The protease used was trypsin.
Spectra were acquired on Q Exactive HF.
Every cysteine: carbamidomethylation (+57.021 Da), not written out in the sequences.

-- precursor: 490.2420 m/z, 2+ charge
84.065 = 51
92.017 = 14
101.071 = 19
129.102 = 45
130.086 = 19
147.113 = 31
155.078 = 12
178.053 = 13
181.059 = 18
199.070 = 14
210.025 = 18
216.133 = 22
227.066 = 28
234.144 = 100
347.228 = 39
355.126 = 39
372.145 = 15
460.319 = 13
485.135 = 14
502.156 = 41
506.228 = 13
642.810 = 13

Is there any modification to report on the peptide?
The answer is yes: oxidation on M4.

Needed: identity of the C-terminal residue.
Lysine, i.e. K.

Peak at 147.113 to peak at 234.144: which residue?
With a residue mass of 87.032, serine (S) matches the gap of 87.031.

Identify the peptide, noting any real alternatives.
EDQM(ox)LLSK
Conf.: 0.99

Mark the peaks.
y_2: 234.144
y_1-H2O: 129.102
b_4-H2O: 502.156
y_3: 347.228
b_3-H2O: 355.126
y_1: 147.113
b_2-H2O: 227.066
y_2-H2O: 216.133
imm Q: 101.071
y_1-NH3: 130.086
y_4: 460.319

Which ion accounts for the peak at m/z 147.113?
The peak at m/z 147.113 comes from y_1, that is, the last residue (K), charge 1+.

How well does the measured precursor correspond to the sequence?
The calculated value is m/z 490.2419, and the resulting error is +0.3 ppm.